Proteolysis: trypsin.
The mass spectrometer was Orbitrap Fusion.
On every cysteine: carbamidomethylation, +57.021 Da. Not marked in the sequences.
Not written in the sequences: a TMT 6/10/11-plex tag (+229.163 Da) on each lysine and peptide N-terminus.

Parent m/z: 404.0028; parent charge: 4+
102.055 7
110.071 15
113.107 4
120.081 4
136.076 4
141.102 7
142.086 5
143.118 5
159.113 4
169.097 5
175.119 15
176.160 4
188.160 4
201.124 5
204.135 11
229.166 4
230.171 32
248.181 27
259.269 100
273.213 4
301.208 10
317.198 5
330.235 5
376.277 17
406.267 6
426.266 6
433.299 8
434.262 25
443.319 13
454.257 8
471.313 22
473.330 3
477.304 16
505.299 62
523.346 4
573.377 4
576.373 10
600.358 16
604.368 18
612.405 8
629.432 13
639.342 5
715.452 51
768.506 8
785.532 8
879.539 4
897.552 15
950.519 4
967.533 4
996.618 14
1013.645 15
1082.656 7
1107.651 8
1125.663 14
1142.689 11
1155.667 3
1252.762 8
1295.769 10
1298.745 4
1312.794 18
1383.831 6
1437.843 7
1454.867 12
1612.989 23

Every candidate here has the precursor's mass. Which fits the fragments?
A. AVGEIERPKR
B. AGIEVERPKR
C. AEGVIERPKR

B, i.e. AGIEVERPKR.

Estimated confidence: 0.99
Fragment annotation: {"230.171": "intact tag", "1612.989": "parent", "471.313": "b3", "1312.794": "y9", "600.358": "b4", "175.119": "y1", "897.552": "y5-NH3", "1013.645": "y6", "1125.663": "y7-NH3", "996.618": "y6-NH3", "443.319": "a3", "629.432": "y3", "1142.689": "y7", "301.208": "b1", "1295.769": "y9-NH3", "785.532": "y4", "612.405": "y3-NH3", "768.506": "y4-NH3", "102.055": "imm E", "330.235": "a2", "273.213": "a1"}